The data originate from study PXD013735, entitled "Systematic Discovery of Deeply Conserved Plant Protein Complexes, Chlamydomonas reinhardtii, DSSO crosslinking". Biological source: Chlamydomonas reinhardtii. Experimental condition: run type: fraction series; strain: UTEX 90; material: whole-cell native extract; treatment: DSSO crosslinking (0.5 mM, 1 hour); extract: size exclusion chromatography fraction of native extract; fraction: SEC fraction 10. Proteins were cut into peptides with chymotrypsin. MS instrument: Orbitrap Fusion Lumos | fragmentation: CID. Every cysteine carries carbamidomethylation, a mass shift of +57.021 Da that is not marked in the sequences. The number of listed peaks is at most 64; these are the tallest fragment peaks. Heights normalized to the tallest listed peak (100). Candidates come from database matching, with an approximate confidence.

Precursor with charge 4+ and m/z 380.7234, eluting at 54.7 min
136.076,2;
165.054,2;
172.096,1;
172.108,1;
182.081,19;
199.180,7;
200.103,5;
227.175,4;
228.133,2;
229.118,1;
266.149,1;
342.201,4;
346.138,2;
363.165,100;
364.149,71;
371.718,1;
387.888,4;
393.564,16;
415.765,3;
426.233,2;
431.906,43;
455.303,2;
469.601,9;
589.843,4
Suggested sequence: LLDPNHPGKIRLF
Confidence: fairly confident
Modifications: none
Chemical formula: C71H114N20O17
Intensity explained: 30%
From protein: DNA-directed RNA polymerase subunit beta C-terminal section (rpoB2, Q8HTL7)
Organism: Chlamydomonas reinhardtii
Measured neutral mass: 1518.864 Da
Residues whose order the peaks leave open: P4-H6, P7-F13
Fragment assignments: y7^2+ (415.765), y10^2+ (589.843), y10^3+ (393.564), y11^3+ (431.906), y12^3+ (469.601), b2 (227.175), b3 (342.201), a2 (199.180)